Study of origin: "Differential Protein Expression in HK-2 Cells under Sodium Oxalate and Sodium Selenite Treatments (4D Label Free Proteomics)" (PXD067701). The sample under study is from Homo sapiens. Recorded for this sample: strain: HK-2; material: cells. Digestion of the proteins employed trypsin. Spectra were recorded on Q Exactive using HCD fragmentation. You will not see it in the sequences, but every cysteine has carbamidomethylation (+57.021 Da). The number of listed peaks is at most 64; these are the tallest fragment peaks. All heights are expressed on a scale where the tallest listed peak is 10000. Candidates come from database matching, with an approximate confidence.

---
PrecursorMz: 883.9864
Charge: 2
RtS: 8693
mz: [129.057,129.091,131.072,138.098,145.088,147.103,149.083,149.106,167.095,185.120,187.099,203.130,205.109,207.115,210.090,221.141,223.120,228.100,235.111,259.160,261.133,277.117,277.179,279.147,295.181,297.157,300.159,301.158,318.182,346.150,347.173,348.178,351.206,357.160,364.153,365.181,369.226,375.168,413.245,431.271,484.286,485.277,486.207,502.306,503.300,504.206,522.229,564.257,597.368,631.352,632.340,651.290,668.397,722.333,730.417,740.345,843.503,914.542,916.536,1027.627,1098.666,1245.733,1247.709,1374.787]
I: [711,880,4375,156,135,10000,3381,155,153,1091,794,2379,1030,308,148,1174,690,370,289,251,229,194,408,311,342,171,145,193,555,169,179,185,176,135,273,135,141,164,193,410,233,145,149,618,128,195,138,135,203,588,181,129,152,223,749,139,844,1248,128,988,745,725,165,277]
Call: GTSFEFALAIVEALNGK
Conf.: 0.99
Formula: C81H127N19O25
Mass error: +18.8 ppm
Explained intensity: 23%
Bond coverage: 11 of 16
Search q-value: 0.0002
Source protein: Parkinson disease protein 7 (PARK7, Q99497)
Residues: 159-175
Observed mass: 1765.958 Da
Specificity: one end was not made by the enzyme
Ion assignments:
- y3, 318.182
- y4, 431.271
- y5, 502.306
- y6, 631.352
- y7, 730.417
- y8, 843.503
- y9, 914.542
- y10, 1027.627
- y11, 1098.666
- y12, 1245.733
- y13, 1374.787
- b5, 522.229
- b7, 740.345
- y3-NH3, 301.158
- y5-NH3, 485.277
- y8-H2O++, 413.245
- b3-H2O, 228.100
- b4-H2O, 375.168
- b6-H2O, 651.290
- b7-H2O, 722.333
- internal-VEA, 300.159
- internal-SFE, 364.153